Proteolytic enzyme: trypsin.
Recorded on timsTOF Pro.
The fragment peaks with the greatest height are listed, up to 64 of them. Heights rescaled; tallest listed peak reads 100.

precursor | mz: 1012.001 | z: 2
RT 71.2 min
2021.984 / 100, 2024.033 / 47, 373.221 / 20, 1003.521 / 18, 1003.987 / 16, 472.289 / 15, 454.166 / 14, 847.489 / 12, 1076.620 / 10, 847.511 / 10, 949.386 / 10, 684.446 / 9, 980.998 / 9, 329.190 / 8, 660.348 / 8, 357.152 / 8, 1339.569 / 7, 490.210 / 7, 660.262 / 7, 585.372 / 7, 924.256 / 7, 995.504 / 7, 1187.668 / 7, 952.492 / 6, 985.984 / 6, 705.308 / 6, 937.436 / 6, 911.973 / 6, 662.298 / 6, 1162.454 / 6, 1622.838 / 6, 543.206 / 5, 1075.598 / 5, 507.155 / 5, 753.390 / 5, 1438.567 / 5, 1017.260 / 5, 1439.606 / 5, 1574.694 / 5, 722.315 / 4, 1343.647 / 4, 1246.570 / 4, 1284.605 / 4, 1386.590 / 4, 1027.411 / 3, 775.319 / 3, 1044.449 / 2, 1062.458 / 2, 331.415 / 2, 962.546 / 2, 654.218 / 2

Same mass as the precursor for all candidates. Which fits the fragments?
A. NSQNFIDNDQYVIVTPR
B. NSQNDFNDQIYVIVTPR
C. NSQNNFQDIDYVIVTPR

The answer is C.

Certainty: near certain
Peak assignments:
y3 373.221
y4 472.289
y5 585.372
y6 684.446
b6 705.308
y7 847.511
y8 962.546
b9-NH3 1044.449
y9 1075.598
b11 1339.569